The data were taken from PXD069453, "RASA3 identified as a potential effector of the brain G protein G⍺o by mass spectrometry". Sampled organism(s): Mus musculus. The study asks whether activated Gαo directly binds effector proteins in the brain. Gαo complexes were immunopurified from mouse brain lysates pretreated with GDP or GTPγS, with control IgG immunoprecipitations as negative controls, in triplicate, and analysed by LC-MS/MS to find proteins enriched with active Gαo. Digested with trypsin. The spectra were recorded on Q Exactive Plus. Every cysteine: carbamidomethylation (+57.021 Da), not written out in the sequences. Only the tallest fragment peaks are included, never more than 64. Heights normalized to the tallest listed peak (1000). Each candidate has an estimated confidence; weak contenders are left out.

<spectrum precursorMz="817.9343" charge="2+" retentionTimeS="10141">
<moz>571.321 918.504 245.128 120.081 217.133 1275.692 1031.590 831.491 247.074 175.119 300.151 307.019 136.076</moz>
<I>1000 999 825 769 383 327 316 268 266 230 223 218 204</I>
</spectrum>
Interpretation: MDIPFLSFLPAEVR, fairly high
Mods: none
Precursor mass error: +0.2 ppm
Bonds covered: 6 of 13
Protein's organism: Mus musculus
Neutral mass: 1633.854 Da
Residues whose order the peaks leave open: M1-D2, P4-F5, S7-L9, P10-V13
Fragment annotation: 120.081 immonium F | 175.119 y1 | 217.133 int(PF-CO) | 245.128 int(PF) | 247.074 b2 | 571.321 y5 | 918.504 y8 | 1031.590 y9 | 1275.692 y11